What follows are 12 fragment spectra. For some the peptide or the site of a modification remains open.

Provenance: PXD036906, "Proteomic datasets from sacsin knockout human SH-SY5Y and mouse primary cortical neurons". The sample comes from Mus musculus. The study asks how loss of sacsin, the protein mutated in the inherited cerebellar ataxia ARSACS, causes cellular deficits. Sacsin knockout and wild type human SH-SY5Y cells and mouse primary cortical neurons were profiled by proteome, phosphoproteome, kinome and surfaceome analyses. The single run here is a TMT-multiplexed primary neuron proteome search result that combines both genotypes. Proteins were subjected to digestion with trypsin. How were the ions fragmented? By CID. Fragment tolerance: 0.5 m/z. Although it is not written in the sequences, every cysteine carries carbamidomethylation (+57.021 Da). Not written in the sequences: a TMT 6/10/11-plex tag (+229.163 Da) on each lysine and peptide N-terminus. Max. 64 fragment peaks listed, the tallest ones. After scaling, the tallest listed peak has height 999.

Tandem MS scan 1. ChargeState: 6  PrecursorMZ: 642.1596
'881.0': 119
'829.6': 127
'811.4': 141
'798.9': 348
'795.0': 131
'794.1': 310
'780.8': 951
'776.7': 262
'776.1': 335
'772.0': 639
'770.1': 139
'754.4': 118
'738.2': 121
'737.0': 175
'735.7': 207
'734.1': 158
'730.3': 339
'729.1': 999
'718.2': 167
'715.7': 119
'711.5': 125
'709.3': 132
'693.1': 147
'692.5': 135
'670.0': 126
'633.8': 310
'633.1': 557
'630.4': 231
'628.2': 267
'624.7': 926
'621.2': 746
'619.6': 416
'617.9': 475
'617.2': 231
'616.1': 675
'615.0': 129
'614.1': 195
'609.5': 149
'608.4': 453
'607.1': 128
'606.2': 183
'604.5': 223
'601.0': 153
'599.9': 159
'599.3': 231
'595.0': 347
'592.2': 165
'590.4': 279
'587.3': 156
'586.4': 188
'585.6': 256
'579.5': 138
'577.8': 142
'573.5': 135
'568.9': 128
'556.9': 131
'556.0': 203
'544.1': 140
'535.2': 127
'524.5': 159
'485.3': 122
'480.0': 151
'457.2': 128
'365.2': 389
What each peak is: 737.0 = y7; 794.1 = y8 +G; 881.0 = y9 +S; 780.8 = y16++; 616.1 = b4; 729.1 = b5 +L; 535.2 = y5 or y11++; 617.2 = b4 isotope; 795.0 = y8 isotope
Possible identities:
- ELSGLPSGPSVGSGPPPPPPGPPPPPISTSSGSDDSASR - 60%

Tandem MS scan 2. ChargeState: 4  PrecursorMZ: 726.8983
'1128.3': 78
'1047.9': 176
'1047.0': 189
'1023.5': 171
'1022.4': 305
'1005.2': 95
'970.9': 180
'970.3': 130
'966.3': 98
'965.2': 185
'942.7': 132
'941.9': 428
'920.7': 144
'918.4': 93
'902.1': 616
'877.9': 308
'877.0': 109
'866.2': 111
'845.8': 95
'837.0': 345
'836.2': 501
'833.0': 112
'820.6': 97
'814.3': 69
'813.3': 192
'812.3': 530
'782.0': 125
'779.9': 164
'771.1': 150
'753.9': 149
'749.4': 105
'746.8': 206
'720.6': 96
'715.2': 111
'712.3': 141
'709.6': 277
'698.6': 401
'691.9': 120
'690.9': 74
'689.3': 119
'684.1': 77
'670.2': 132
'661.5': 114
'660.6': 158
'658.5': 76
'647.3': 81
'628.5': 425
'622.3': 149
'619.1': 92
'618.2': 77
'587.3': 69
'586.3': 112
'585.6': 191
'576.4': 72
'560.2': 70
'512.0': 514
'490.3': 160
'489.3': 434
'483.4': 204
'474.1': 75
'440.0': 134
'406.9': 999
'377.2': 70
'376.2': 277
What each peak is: 474.1 = y4; 715.2 = y7 +GAL; 812.3 = y8 +P; 406.9 = y8++; 1022.4 = y10 +PI; 512.0 = y10++; 576.4 = y11++ +E; 970.3 = y18++; 749.4 = b5; 965.2 = b7 +ES; 560.2 = b9++ +PG; 877.9 = b14++; 941.9 = b15++ +E; 1047.0 = b17++ +PI; 813.3 = y8 isotope; 966.3 = b7 isotope; 1023.5 = y10 isotope
Possible identities:
- VASVYESPGFFLNLEPIPGALDALR - 90%

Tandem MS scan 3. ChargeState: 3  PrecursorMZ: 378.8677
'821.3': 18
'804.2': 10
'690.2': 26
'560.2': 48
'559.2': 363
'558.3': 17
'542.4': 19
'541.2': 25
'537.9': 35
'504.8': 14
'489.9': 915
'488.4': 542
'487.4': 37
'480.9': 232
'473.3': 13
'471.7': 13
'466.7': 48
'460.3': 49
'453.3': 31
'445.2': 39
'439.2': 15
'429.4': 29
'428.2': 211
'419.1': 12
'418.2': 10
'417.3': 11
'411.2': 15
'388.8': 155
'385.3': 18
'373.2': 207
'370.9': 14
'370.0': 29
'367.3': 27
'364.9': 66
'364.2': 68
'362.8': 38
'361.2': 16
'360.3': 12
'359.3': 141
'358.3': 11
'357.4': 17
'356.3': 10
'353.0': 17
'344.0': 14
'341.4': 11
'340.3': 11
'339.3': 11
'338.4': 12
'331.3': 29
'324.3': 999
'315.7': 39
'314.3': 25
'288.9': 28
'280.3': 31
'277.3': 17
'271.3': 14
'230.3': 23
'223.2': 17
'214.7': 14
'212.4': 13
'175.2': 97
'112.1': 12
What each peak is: 175.2 = y1 +R; 445.2 = y3 +NR; 288.9 = y4++ +M; 324.3 = y5++ +A; 388.8 = y6++ +E; 359.3 = b1 +E; 488.4 = b2 +E; 559.2 = b3 +A; 690.2 = b4 +M; 480.9 = b6++ +NR; 314.3 = y2-NH3; 428.2 = y3-NH3; 460.3 = a2; 373.2 = precursor-H2O+++; 360.3 = b1 isotope; 429.4 = y3-NH3 isotope; 560.2 = b3 isotope
Possible identities:
- EEAMNRR - 99%

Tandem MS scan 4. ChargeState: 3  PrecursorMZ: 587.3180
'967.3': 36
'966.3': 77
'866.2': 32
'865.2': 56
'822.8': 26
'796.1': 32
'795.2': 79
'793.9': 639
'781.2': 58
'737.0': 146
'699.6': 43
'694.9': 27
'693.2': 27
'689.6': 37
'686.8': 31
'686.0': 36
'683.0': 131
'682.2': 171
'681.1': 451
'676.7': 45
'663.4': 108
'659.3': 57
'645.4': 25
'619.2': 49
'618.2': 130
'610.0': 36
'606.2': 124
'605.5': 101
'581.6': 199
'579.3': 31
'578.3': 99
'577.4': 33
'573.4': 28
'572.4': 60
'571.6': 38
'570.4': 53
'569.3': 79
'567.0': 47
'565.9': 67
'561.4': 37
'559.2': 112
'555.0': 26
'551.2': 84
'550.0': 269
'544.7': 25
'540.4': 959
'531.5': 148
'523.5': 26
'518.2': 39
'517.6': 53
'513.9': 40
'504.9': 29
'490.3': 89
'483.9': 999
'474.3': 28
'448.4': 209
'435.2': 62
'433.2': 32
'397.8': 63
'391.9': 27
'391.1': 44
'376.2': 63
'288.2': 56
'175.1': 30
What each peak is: 175.1 = y1 +R; 435.2 = y3 +FI; 550.0 = y4 +D; 681.1 = y5 +M; 865.2 = y7 +AL; 433.2 = y7++; 490.3 = y8++ +N; 618.2 = b4; 781.2 = b5 +Y; 448.4 = b6++ +N; 966.3 = b7 +A; 483.9 = b7++; 540.4 = b8++ +L; 606.2 = b9++ +M; 663.4 = b10++ +D; 793.9 = b12++ +FI; 737.0 = b11++ or y12++; 551.2 = y4 isotope; 619.2 = b4 isotope; 682.2 = y5 isotope; 866.2 = y7 isotope; 967.3 = b7 isotope
Possible identities:
- GAFIYNALMDFIR - 99%

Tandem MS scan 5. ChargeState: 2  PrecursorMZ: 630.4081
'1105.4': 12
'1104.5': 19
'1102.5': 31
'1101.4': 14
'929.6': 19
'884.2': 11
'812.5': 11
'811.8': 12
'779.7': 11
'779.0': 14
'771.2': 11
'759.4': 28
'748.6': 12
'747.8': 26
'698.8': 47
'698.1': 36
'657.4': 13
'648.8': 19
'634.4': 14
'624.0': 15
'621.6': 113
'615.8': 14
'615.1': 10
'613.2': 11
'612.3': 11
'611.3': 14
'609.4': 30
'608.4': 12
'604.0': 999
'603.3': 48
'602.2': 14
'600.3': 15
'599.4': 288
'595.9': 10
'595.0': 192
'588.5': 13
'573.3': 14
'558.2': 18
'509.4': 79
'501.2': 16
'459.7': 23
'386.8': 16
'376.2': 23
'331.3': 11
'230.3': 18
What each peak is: 376.2 = y1 +K; 603.3 = y3 +NL; 759.4 = y5 +GV; 621.6 = precursor-H2O++
Possible identities:
- TGLGVNLK - 90%

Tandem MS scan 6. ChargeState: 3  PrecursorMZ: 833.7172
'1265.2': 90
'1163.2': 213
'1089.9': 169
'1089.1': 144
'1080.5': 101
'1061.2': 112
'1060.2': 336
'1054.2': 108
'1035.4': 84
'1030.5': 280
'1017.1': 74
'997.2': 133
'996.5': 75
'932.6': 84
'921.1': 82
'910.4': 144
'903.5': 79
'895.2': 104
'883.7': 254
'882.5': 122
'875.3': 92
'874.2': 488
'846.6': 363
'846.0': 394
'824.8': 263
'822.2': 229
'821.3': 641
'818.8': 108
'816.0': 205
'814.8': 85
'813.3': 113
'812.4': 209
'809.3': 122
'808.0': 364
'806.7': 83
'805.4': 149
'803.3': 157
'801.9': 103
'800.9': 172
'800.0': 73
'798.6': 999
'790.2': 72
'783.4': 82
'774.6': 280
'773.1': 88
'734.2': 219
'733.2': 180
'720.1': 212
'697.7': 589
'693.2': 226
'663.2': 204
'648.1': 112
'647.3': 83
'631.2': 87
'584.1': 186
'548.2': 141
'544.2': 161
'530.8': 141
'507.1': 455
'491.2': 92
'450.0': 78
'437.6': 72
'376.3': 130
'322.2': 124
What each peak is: 450.0 = y4; 507.1 = y5 +G; 693.2 = y7 +GE; 808.0 = y8 +D; 921.1 = y9 +L; 1265.2 = y12 +DDN; 720.1 = y14++ +SS; 544.2 = b3 +SNI; 631.2 = b4 +S; 874.2 = b6 +GW; 437.6 = b6++; 1060.2 = b7 +W; 846.0 = b13++; 997.2 = b16++ +DGE; 1054.2 = b18++ +GG; 1089.1 = b19++ +A; 1163.2 = b20++ +F; 1080.5 = b19-H2O++; 1035.4 = y10 or y19++; 875.3 = b6 isotope; 1061.2 = b7 isotope
Possible identities:
- SNISGWWSSDDNLDGEGGAFR - 99%

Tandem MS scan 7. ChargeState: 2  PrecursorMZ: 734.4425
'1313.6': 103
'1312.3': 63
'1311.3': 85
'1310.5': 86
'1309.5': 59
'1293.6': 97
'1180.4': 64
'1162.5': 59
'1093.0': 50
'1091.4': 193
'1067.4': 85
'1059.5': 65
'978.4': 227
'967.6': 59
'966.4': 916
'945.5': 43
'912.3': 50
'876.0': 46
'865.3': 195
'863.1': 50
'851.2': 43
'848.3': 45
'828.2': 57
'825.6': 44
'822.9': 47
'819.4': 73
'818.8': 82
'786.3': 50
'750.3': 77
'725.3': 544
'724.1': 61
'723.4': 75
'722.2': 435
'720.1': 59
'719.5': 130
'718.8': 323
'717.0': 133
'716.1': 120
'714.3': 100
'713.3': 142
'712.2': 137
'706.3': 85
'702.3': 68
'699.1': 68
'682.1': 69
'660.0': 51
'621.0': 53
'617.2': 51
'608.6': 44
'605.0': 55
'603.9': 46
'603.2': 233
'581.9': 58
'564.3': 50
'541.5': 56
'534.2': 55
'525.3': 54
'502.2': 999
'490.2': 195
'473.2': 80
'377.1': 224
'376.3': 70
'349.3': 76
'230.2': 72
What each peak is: 502.2 = y4; 617.2 = y5 +D; 865.3 = y7 +FT; 978.4 = y8 +L; 1091.4 = y9 +L; 377.1 = b1 +F; 490.2 = b2 +L; 603.2 = b3 +L; 750.3 = b4 +F; 851.2 = b5 +T; 966.4 = b6 +D; 1067.4 = b7 +T; 1293.6 = b9 +LL; 848.3 = y7-NH3; 473.2 = b2-NH3; 1162.5 = b8-H2O; 725.3 = precursor-H2O++
Possible identities:
- FLLFTDTLLR - 99%

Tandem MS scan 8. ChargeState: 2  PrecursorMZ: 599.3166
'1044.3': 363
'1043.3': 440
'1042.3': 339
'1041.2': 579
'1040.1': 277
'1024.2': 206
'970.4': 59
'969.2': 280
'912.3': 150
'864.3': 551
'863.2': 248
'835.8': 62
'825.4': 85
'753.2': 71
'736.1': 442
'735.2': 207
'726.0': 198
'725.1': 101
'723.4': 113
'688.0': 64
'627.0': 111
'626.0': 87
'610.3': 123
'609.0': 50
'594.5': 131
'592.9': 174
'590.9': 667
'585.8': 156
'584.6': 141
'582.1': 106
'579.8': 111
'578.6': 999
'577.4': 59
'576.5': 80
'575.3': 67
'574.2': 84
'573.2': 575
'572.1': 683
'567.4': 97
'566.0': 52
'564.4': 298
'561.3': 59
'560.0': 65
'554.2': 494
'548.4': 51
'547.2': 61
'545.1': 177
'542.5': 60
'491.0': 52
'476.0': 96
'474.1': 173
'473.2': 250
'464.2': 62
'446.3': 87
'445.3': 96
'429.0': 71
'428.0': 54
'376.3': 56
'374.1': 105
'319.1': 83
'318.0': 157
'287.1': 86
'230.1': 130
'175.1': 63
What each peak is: 175.1 = y1 +R; 626.0 = y4 +YQC; 725.1 = y5 +V; 287.1 = b1 +G; 374.1 = b2 +S; 473.2 = b3 +V; 572.1 = b4 +V; 735.2 = b5 +Y; 863.2 = b6 +Q; 318.0 = y2-NH3; 609.0 = y4-NH3; 554.2 = b4-H2O; 445.3 = a3
Possible identities:
- GSVVYQCR - 99%

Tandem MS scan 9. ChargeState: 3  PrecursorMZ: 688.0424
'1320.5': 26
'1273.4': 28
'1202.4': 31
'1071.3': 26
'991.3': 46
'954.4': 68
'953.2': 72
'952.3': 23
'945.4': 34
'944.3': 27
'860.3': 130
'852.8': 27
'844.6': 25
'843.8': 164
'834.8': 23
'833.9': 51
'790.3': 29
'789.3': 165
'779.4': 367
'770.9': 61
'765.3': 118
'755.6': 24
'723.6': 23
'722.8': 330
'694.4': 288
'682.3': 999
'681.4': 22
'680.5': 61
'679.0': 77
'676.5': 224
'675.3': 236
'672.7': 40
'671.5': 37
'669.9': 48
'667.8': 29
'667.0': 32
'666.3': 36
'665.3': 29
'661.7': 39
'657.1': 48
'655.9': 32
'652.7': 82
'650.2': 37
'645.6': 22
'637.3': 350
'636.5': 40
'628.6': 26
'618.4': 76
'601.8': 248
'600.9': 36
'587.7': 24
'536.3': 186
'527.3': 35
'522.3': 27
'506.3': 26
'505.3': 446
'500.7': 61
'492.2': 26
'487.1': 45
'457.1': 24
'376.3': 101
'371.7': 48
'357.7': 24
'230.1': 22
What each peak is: 376.3 = y1 +K; 505.3 = y2 +E; 618.4 = y3 +I; 675.3 = y4 +G; 789.3 = y5 +N; 860.3 = y6 +A; 1320.5 = y11; 371.7 = b4++; 500.7 = b7++ +GNS; 536.3 = b8++ +A; 601.8 = b9++ +M; 637.3 = b10++ +A; 694.4 = b11++ +N; 722.8 = b12++ +G; 779.4 = b13++ +I; 843.8 = b14++ +E; 682.3 = precursor-H2O+++; 506.3 = y2 isotope; 790.3 = y5 isotope
Possible identities:
- RLNEGNSAMANGIEK - 99%

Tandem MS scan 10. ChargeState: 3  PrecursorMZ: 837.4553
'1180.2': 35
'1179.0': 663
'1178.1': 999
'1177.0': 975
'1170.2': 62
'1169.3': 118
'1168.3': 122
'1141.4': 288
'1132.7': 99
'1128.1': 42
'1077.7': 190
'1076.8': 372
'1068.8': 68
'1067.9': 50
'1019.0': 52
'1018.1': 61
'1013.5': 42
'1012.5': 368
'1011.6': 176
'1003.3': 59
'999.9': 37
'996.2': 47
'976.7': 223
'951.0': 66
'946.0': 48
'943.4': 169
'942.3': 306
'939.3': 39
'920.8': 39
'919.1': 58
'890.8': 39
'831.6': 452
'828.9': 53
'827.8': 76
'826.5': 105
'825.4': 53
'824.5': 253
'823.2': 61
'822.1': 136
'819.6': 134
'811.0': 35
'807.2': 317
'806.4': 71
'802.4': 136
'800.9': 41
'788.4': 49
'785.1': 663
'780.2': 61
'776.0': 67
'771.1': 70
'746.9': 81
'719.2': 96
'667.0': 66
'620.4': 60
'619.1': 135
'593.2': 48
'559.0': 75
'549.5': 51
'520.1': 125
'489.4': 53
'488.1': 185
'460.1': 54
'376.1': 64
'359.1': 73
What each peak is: 376.1 = y1 +K; 520.1 = y3 +GS; 619.1 = y4 +V; 942.3 = y7 +PLI; 593.2 = y9++ +SR; 746.9 = y11++ +CF; 976.7 = y15++; 1012.5 = y16++ +A; 1076.8 = y17++ +E; 488.1 = b2 +EE; 559.0 = b3 +A; 719.2 = b4 +C; 919.1 = b6 +LS; 785.1 = b11++; 824.5 = b12-H2O++; 831.6 = precursor-H2O+++; 943.4 = y7 isotope
Possible identities:
- EEACLSVCFSRPLIVGSK - 98%

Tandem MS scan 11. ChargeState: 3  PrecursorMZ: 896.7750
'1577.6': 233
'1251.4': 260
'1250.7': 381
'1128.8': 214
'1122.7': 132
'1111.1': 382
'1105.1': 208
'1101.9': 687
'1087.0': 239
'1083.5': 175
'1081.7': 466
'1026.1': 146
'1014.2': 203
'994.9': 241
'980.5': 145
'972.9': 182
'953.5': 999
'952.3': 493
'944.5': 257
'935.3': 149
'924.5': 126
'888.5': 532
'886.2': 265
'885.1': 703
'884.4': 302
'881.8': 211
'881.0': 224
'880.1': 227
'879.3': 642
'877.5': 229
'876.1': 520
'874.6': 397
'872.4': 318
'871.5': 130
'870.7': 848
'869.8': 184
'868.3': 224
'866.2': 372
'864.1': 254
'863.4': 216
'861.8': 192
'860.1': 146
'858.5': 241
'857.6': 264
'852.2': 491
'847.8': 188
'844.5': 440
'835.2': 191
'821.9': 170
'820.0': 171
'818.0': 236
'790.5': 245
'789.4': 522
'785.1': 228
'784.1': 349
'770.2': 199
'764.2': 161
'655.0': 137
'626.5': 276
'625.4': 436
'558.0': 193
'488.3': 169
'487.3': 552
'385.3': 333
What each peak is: 487.3 = y6; 558.0 = y7 +A; 784.1 = y9 +PE; 885.1 = y10 +T; 1014.2 = y11 +E; 1577.6 = b13; 789.4 = b13++; 1101.9 = b19++; 935.3 = b7-H2O; 1250.7 = b23++ or b10; 488.3 = y6 isotope; 785.1 = y9 isotope; 886.2 = y10 isotope
Possible identities:
- LSPEEPAPEAPETPETPEAPGGSAV - 90%

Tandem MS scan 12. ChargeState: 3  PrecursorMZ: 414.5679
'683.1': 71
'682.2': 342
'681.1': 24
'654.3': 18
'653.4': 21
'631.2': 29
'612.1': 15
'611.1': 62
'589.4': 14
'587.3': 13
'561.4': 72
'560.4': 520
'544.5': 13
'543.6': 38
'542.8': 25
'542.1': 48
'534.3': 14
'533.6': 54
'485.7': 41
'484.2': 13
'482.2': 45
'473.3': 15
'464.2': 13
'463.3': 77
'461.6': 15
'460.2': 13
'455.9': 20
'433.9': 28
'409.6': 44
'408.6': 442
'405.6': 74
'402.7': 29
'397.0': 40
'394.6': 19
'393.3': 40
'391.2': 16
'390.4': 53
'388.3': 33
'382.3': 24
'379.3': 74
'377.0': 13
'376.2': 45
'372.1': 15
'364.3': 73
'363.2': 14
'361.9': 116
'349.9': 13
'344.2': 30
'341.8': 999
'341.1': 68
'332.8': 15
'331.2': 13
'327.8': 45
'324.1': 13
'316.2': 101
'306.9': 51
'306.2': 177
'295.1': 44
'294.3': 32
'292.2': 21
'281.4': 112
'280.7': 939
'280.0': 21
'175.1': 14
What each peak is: 376.2 = y1 +K; 463.3 = y2 +S; 560.4 = y3 +P; 280.7 = y3++; 316.2 = y4++ +A; 482.2 = b2 +DH; 306.2 = b3++ +E; 682.2 = b4 +A; 341.8 = b4++; 408.6 = precursor-H2O+++; 377.0 = y1 isotope; 464.2 = y2 isotope; 561.4 = y3 isotope; 683.1 = b4 isotope
Possible identities:
- DHEAPSK - 99%